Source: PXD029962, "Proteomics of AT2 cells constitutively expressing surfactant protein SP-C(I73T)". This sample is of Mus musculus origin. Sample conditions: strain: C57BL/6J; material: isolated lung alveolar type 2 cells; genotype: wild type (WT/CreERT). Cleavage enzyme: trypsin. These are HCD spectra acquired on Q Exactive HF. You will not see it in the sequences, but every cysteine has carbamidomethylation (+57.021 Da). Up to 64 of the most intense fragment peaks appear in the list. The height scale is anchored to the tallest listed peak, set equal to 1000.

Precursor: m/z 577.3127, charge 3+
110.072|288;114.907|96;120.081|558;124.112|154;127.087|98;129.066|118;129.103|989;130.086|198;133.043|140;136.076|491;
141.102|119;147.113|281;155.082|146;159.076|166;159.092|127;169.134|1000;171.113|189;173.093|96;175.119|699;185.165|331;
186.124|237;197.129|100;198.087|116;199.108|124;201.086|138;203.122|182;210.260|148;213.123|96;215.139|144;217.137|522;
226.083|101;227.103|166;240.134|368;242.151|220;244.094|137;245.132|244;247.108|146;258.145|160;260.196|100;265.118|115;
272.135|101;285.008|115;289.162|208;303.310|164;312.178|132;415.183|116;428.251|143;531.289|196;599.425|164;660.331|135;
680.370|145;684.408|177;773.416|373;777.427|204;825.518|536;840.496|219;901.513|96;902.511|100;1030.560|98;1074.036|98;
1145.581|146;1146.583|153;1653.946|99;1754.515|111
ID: LMVLQDEKLELENR
Reliability: 99%
Other contenders: none
Chemical formula: C74H128N20O25S
Explained intensity: 22%
Bond coverage: 9 of 13
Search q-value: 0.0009
Protein match: Centrosomal protein of 83 kDa (Cep83, Q9D5R3)
Residues: 382-395
Protein's organism: Mus musculus
Order not fixed by the main ion series: L1-M2, V3-Q5, L11-E12
Peak assignments: 175.119 = y1 | 289.162 = y2 | 531.289 = y4 | 660.331 = y5 | 773.416 = y6 | 901.513 = y7 | 1030.560 = y8 | 1145.581 = y9 | 245.132 = b2 | 272.135 = y2-NH3 | 217.137 = a2 | 902.511 = y7 iso1 | 1146.583 = y9 iso1